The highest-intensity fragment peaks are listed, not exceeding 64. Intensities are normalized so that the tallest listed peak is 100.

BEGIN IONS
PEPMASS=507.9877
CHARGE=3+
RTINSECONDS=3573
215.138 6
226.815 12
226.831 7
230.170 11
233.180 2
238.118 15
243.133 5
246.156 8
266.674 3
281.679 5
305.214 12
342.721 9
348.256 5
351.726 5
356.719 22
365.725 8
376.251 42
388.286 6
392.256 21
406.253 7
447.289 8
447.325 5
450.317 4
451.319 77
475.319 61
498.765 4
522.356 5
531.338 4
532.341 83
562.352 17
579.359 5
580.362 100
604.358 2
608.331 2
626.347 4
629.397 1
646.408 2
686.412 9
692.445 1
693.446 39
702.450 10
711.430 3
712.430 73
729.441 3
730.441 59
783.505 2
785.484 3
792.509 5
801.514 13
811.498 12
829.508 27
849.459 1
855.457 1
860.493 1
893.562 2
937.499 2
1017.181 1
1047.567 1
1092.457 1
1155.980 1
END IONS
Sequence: (tmtpro)-AVGPTVIEK(tmtpro)
Posterior probability: 99%
Next best: none close
Mass error: -0.7 ppm
Explained intensity: 77%
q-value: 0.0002
Protein's organism: Bdellovibrio bacteriovorus
Peak identities: 451.32 y1, 580.36 y2, 693.45 y3, 792.51 y4, 893.56 y5, 447.29 y5(2+), 376.25 b1, 475.32 b2, 532.34 b3, 629.40 b4, 730.44 b5, 829.51 b6, 562.35 y2-H2O, 281.68 y2-H2O(2+), 712.43 b5-H2O, 811.50 b6-H2O, 348.26 a1, 447.33 a2, 702.45 a5, 801.51 a6, 215.14 internal-IE-CO, 243.13 internal-IE, 305.21 intact tag

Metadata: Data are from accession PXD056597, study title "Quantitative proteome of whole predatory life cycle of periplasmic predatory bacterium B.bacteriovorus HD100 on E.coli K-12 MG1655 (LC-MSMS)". The biological source of the sample is Bdellovibrio bacteriovorus HD100. Recorded for this sample: strain: HD100 and K-12 MG1655; material: cell pellet; genotype: wild type; medium: Ca/HEPES buffer. The enzyme used for digestion was trypsin. Mass spectrometer: Orbitrap Fusion Lumos.